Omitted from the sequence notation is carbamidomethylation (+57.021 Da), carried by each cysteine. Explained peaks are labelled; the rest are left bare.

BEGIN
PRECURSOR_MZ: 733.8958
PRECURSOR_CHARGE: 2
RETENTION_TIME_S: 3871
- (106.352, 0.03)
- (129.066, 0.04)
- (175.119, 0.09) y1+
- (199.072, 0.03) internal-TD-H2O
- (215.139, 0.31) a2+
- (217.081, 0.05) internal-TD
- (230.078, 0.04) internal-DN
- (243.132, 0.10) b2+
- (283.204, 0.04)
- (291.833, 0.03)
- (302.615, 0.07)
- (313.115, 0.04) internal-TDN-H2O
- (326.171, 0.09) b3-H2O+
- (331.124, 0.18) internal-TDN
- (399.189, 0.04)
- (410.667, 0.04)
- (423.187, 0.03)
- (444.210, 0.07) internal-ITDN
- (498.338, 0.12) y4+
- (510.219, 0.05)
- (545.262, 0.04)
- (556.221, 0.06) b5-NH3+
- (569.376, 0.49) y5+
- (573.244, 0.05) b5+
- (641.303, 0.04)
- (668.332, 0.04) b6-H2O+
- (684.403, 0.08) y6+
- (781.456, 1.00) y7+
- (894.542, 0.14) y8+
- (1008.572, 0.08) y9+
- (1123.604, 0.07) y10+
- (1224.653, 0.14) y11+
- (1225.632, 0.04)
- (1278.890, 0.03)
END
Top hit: EITDNLPDAPLIR
Estimated confidence: 99%
Chemical formula: C64H107N17O22; Monoisotopic mass: 1465.7777 Da; Mass error: -0.4 ppm; Explained intensity: 86%; Bonds covered: 9 of 12; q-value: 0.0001; Protein: Isochorismatase-like domain-containing protein (ASPBRDRAFT_66469, A0A1L9UFA3); Position in protein: 71-83; Taxon: Aspergillus brasiliensis; Observed mass: 1465.777 Da

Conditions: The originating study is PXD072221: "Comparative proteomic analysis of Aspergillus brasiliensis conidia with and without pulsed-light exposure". Source organism: Aspergillus brasiliensis CBS 101740. Experimental condition: strain: CBS 101740; material: conidia; treatment: pulsed light; dose: 1.24 J/cm2. Digestion protease: trypsin. Analysis was carried out on Q Exactive HF.